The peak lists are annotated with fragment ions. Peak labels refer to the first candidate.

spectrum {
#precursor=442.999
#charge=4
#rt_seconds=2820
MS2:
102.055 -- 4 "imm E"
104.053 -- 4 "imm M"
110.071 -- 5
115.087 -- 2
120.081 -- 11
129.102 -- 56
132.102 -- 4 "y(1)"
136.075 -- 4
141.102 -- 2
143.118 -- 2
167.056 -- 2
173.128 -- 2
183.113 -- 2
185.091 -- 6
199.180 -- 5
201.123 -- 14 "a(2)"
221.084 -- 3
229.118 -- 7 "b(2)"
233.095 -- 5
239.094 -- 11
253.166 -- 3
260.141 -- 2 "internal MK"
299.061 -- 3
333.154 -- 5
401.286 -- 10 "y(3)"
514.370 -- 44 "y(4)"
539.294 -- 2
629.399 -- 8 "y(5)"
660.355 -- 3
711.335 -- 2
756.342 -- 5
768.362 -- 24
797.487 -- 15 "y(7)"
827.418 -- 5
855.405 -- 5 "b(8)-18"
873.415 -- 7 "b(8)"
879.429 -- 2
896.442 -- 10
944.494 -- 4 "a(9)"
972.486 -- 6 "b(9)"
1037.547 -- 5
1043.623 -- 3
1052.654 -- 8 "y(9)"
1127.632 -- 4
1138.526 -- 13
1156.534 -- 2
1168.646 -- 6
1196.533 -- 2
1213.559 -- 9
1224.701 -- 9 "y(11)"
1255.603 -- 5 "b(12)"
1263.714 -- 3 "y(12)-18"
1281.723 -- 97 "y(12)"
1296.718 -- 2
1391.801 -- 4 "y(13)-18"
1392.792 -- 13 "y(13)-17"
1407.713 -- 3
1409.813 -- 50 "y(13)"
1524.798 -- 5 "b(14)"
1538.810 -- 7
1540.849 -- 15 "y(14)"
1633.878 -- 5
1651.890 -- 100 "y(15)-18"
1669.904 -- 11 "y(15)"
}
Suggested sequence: VEMKGGDRVPADIRIL
Confidence: 99%
Chemical formula: C76H133N23O23S; Cleavages seen: 13 of 15; Precursor neutral mass: 1767.967 Da

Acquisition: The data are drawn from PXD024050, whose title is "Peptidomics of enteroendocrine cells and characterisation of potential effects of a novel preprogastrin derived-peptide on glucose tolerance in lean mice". Sample organism: Mus musculus. Peptidomics of mouse enteroendocrine cells (FACS-purified NeuroD1/YFP-positive cells), gastrointestinal tissue and primary intestinal culture supernatants to identify novel gut-derived peptides. Designs include regional comparison along the gut, basal versus forskolin/IBMX/glucose-stimulated secretion, and lean versus high fat diet-fed mice. Selected candidate peptides were then tested in vivo for effects on glucose tolerance. Digestion protocol: none (no protease). Source instrument: Q Exactive.